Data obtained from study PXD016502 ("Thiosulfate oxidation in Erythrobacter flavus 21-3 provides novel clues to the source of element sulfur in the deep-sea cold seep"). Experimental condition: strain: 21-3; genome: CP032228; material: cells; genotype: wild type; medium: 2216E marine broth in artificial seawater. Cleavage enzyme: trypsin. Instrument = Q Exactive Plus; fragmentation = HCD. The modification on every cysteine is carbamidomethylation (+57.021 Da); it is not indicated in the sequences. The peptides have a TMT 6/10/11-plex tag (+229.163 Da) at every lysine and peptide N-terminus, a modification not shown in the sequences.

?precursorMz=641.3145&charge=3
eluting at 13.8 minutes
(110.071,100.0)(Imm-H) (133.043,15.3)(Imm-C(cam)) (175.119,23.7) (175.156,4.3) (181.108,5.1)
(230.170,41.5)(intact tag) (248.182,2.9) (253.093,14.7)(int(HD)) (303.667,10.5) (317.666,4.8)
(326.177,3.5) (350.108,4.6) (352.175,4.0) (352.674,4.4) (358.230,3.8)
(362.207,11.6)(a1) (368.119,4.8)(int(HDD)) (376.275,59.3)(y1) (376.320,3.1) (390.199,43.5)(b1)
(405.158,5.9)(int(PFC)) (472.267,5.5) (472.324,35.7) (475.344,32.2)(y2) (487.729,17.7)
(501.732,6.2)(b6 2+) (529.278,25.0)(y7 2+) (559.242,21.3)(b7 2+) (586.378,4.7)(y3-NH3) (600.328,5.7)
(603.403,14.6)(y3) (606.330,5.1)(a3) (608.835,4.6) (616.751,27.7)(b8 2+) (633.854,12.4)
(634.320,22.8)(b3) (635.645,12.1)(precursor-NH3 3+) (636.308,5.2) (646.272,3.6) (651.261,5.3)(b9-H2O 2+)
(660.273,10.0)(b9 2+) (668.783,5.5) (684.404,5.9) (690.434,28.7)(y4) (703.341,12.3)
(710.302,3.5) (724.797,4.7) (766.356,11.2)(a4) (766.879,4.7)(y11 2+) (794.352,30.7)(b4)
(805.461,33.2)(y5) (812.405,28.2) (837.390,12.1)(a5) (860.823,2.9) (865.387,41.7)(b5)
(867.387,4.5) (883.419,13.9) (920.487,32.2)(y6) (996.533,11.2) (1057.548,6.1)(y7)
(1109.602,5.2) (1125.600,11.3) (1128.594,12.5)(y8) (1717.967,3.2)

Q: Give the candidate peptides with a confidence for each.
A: CPFCAHDDSQVK
Certainty: 99%

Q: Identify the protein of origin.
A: Transcriptional repressor NrdR (nrdR, A0A3T1CIJ0), residues 3 to 14.

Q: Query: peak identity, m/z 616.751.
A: For m/z 616.751, the assignment is b8 2+: the first 8 residues (CPFCAHDD), charge 2+.